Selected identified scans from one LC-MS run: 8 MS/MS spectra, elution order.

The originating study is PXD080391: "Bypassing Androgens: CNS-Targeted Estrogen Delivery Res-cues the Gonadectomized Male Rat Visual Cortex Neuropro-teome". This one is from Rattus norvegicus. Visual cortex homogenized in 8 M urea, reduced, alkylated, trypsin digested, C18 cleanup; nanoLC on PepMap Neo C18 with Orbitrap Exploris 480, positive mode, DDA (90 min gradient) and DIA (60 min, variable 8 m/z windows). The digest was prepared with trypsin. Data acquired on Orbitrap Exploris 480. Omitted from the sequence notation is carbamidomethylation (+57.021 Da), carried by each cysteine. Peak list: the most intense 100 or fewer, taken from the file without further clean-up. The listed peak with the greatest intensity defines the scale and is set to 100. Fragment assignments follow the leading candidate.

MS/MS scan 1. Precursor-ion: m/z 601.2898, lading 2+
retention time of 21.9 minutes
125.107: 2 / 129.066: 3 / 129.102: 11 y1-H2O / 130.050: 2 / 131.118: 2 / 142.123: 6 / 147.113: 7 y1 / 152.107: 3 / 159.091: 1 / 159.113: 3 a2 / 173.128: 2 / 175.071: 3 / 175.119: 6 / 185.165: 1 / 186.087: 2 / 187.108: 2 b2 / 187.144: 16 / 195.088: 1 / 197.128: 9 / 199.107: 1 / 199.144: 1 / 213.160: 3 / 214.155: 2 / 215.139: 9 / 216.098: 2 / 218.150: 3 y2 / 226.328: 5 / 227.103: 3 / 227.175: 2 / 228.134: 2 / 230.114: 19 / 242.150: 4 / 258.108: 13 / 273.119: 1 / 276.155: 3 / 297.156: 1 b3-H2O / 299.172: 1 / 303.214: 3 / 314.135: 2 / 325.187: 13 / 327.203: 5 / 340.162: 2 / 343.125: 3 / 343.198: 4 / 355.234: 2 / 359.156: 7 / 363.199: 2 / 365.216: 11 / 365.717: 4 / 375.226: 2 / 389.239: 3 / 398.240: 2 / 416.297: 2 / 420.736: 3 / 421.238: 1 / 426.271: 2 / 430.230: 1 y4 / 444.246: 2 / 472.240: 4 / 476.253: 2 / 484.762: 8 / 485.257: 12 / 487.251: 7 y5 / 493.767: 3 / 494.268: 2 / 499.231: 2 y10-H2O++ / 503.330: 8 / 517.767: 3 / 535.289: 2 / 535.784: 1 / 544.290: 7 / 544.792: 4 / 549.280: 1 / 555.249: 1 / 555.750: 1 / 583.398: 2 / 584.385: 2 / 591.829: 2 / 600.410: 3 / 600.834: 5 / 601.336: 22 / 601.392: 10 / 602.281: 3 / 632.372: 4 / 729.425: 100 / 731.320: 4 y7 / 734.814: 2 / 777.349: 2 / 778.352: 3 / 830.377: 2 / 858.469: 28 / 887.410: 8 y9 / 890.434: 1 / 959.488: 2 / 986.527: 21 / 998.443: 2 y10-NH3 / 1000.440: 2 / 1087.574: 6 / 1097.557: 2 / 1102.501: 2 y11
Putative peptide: VSQGVEDGPDAK
Conf.: 90%
Runners-up: -
Modified residues: none | Chemical formula: C49H80N14O21
Likely interfering peptide: LTQEPESIRK/2 at m/z 600.83, with b2 215.139, y2 303.214, b3 343.198, y3 416.297, b4 472.240, y4 503.330, y5 632.372, y6 729.425, y7 858.469, y8 986.527, y9 1087.574

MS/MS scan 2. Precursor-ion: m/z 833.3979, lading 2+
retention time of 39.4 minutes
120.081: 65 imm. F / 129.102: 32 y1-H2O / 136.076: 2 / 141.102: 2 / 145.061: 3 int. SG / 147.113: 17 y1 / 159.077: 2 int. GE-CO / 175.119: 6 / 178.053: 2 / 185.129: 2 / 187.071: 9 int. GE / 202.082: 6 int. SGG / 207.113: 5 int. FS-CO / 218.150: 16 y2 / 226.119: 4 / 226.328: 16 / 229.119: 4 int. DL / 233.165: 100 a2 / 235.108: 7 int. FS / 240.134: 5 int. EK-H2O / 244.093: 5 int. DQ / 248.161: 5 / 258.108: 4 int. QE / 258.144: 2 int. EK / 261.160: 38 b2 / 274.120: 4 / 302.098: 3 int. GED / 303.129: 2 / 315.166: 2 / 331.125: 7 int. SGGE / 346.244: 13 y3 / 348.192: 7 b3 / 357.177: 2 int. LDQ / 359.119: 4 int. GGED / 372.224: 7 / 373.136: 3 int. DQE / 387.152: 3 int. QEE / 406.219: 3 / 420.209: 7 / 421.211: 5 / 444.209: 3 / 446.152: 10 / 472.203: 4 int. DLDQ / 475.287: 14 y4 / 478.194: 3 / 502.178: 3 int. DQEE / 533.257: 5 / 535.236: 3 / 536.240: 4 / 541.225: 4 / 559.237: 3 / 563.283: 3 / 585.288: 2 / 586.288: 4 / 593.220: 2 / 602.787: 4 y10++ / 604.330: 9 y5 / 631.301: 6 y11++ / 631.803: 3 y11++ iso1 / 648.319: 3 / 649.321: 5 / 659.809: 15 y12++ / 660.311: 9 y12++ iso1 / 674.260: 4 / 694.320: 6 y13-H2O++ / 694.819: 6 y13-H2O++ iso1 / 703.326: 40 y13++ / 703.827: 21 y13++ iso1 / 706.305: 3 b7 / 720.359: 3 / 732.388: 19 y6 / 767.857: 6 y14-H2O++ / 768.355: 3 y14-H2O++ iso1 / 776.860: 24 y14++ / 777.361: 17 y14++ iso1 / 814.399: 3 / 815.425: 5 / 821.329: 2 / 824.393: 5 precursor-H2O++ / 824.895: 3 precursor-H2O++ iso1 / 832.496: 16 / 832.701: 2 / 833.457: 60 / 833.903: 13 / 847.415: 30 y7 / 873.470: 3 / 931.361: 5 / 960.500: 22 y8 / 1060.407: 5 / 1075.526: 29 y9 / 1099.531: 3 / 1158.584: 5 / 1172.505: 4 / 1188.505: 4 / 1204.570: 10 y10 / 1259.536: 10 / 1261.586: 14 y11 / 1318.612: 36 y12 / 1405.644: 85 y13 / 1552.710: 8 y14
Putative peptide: IFSGGEDLDQEEKAK
Conf.: 99%
Runners-up: -
Modified residues: none | Chemical formula: C71H112N18O28 | Protein match: SBF1/SBF2 domain-containing protein (6430548M08Rikl, A6IZL7) | Taxon: Rattus norvegicus

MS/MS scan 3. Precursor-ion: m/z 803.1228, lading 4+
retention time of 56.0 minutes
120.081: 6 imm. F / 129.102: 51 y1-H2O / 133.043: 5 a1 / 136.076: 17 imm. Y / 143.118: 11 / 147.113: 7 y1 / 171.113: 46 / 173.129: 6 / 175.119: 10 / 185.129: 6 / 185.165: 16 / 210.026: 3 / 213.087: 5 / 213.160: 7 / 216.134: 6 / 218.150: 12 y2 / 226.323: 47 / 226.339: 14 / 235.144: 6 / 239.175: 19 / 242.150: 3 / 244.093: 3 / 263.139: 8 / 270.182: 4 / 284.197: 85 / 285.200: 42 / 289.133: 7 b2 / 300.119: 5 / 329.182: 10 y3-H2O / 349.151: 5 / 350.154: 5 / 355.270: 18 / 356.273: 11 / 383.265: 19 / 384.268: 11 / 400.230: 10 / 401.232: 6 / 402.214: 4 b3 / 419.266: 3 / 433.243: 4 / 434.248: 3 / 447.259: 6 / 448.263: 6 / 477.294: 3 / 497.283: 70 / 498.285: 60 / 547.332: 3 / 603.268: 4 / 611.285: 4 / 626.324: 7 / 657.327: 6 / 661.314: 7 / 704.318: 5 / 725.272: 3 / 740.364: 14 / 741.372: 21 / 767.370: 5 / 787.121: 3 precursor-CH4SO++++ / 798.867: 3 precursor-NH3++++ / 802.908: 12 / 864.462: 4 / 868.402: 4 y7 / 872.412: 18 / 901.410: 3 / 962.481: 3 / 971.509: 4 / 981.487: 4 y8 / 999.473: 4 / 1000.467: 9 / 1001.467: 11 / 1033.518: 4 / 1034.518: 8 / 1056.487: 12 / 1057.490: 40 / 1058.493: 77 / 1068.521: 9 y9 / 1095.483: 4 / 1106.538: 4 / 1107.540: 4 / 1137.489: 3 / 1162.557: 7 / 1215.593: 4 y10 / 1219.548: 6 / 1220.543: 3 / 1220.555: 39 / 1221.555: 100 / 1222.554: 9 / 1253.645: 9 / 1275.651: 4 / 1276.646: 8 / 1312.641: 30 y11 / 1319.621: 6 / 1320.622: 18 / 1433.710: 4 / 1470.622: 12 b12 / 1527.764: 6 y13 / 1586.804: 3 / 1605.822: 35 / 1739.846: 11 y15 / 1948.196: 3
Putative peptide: CKLEEM(ox)GFKDTDPDSKPFSLQETYEAK
Conf.: 90%
Runners-up: -
Modified residues: oxidation on M6 | Chemical formula: C139H213N33O50S2

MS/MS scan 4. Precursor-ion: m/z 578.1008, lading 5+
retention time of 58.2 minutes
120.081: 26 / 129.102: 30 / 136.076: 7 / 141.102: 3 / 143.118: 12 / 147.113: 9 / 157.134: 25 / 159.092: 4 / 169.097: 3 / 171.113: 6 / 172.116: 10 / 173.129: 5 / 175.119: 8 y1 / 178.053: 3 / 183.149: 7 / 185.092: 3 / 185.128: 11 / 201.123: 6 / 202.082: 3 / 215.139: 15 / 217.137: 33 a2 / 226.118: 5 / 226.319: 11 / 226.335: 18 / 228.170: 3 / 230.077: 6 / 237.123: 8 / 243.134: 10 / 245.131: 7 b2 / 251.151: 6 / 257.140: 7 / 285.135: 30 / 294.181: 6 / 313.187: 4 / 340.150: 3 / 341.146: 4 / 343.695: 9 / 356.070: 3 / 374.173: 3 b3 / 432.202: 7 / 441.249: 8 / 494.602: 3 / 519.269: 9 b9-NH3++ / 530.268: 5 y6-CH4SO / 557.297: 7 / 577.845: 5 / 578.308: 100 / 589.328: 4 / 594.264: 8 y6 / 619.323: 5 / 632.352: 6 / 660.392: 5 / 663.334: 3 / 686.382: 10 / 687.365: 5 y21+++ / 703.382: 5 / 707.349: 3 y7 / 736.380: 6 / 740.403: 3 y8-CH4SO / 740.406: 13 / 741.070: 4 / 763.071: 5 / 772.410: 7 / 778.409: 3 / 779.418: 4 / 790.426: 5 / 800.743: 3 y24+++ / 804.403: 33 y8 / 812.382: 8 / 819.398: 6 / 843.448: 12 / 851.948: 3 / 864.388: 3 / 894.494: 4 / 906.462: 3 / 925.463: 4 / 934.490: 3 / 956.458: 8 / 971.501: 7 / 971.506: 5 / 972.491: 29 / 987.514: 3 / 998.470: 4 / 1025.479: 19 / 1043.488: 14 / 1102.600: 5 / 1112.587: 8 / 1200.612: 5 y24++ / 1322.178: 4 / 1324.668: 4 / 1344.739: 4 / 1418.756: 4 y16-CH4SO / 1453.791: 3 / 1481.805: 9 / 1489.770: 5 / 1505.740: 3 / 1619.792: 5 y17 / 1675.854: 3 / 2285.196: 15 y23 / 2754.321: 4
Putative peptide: MLEIDPQKVNVHGGAVSLGHPIGM(ox)SGAR
Conf.: 90%
Runners-up: -
Modified residues: oxidation on M24 | Chemical formula: C123H204N38O38S2 | Protein match: Acetyl-CoA acetyltransferase, mitochondrial (Acat1, P17764) | Taxon: Rattus norvegicus

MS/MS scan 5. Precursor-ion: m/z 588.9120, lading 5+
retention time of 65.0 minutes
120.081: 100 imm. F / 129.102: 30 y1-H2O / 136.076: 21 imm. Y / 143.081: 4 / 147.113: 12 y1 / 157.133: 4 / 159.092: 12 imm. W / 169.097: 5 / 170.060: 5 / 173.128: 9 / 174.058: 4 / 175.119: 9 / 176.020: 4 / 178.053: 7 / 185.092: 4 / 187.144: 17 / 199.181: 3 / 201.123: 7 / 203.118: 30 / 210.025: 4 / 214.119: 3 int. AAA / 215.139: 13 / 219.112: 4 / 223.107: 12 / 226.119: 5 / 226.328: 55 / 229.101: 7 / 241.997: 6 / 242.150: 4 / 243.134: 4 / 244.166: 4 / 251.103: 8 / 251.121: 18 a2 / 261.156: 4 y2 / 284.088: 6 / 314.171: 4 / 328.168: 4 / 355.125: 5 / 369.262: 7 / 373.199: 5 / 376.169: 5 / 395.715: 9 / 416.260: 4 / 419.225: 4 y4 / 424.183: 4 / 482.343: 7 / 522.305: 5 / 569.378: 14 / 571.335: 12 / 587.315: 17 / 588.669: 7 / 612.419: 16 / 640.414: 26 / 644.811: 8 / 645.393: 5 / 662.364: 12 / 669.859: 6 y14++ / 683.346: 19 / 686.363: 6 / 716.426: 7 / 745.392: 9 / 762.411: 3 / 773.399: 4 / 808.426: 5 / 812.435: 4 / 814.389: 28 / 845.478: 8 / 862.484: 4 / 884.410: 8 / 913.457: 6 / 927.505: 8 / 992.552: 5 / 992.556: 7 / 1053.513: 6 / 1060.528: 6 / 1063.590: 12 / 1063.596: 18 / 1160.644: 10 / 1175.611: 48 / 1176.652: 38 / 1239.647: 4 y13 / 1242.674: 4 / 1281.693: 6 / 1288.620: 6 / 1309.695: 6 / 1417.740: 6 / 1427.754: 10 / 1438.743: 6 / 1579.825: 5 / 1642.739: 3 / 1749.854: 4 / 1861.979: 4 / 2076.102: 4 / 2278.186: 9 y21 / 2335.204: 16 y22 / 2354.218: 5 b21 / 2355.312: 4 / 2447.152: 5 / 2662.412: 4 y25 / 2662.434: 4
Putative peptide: FMTLLGHSRPIWYVGREPAAAPATGNK
Conf.: 90%
Runners-up: -
Modified residues: none | Chemical formula: C134H206N38O35S | Protein match: 2-oxoglutarate dehydrogenase-like, mitochondrial (Ogdhl, D3ZQD3) | Taxon: Rattus norvegicus

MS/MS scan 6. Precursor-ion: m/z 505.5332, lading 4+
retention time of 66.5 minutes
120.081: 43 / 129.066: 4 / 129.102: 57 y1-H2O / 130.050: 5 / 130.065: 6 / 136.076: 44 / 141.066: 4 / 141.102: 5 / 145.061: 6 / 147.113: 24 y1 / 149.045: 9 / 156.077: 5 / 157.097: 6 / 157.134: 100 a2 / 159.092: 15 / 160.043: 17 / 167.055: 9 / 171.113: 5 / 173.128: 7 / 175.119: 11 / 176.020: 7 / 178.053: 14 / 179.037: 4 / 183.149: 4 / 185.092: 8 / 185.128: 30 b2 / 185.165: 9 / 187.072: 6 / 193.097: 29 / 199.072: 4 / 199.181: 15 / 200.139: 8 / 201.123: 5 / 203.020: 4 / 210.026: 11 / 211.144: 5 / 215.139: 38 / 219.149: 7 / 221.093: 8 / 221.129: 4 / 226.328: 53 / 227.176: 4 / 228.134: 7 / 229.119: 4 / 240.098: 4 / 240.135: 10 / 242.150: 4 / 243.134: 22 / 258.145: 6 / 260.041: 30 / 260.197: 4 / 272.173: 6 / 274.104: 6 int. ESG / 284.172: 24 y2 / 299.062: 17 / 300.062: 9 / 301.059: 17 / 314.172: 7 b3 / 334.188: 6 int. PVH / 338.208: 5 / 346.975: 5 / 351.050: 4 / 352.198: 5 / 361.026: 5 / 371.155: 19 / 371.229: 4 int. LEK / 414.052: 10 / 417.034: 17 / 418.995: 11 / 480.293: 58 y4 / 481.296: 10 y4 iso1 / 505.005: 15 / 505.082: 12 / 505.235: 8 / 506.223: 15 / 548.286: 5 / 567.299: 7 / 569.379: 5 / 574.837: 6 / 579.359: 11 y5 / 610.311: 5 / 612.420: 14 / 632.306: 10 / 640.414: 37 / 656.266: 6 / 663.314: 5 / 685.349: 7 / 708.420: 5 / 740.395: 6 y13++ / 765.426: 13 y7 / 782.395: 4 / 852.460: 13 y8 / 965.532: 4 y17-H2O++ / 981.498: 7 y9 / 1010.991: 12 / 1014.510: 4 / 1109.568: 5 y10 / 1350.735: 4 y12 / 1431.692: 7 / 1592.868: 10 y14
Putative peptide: AIELLEKLQESGEVPVHK
Conf.: 99%
Runners-up: -
Modified residues: none | Chemical formula: C90H151N23O29 | Protein match: Protein lin-7 homolog A (Lin7a, Q9Z250) | Taxon: Rattus norvegicus

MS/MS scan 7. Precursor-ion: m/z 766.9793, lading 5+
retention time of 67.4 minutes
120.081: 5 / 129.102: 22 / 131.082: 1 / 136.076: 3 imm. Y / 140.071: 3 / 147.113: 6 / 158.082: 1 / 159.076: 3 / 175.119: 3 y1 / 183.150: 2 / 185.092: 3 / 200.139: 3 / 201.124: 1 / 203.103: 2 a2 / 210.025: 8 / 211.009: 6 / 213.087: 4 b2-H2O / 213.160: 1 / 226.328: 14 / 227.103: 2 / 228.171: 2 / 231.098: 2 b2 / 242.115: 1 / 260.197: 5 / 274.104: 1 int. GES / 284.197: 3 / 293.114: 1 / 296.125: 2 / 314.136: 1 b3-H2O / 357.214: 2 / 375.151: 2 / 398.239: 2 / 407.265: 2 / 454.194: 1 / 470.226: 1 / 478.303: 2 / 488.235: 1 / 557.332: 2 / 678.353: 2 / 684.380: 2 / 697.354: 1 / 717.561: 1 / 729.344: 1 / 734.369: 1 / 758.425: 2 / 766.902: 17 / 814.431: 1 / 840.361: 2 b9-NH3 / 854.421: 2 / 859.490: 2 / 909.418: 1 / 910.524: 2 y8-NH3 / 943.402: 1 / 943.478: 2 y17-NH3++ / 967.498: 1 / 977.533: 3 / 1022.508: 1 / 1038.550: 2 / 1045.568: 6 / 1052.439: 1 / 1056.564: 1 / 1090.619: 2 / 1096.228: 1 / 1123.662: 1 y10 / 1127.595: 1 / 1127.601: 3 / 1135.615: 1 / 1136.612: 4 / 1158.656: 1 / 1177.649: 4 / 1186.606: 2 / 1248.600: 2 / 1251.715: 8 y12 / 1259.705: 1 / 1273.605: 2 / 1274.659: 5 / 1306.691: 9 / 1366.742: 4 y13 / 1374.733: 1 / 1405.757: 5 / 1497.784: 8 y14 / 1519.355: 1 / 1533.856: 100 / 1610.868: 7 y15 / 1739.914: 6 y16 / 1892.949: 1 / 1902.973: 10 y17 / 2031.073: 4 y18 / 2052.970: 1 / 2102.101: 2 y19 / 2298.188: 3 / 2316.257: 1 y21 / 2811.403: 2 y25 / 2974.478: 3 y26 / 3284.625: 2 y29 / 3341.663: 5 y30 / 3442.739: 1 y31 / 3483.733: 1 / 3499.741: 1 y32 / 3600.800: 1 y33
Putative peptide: ETTGTGPNVYHENDTIAKYEIMDGAPVRGESIPIR
Conf.: 99%
Runners-up: -
Modified residues: none | Chemical formula: C165H260N46O57S | Protein match: Similar to Vacuolar protein sorting 26 homolog (VPS26 protein homolog), isoform CRA_a (Vps26b, M0R4K2) | Taxon: Rattus norvegicus
Likely interfering peptide: KVESLQEEIAFLK/2 at m/z 767.43, with y1 147.113, b2 228.171, y2 260.197, b3 357.214, y3 407.265, y4 478.303, b5 557.332, b7 814.431, y8 977.533, b9 1056.564, y9 1090.619, b10 1127.595, y10 1177.649, b11 1274.659, y11 1306.691, y12 1405.757

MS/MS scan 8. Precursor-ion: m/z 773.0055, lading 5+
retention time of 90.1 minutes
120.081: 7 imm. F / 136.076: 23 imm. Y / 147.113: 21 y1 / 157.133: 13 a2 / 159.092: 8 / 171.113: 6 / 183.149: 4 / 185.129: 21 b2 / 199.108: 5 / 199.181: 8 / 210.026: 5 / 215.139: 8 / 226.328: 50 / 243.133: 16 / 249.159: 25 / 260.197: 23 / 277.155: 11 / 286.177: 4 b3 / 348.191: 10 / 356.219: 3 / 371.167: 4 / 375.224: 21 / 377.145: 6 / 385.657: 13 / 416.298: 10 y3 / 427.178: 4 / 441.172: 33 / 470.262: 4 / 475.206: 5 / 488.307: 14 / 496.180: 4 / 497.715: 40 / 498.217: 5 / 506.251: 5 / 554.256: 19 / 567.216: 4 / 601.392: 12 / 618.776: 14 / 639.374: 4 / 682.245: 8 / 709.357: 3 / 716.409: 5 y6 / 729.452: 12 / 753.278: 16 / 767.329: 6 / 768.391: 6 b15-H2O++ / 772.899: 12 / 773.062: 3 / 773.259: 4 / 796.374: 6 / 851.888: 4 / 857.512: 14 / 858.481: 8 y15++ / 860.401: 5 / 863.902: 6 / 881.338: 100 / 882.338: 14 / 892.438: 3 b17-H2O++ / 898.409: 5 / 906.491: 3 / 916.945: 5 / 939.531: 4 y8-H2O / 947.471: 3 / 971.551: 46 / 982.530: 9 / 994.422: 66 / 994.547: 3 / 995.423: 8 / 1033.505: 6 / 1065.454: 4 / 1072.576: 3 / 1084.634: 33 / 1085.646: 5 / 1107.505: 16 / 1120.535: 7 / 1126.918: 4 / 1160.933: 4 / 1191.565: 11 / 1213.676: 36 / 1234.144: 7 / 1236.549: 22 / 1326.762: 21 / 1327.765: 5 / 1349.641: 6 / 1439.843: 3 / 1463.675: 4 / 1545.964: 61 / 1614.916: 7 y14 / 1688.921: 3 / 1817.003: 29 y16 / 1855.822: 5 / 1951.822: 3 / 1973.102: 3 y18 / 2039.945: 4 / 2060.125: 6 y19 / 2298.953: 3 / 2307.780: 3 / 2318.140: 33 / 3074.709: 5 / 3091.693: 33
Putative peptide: LATPTYGDLNHLVSATM(ox)SGVTTSLRFPGQLNADLRK
Conf.: 90%
Runners-up: -
Modified residues: oxidation on M17 | Chemical formula: C168H274N48O54S | Protein match: Tubulin beta-3 chain (Tubb3, Q4QRB4) | Taxon: Rattus norvegicus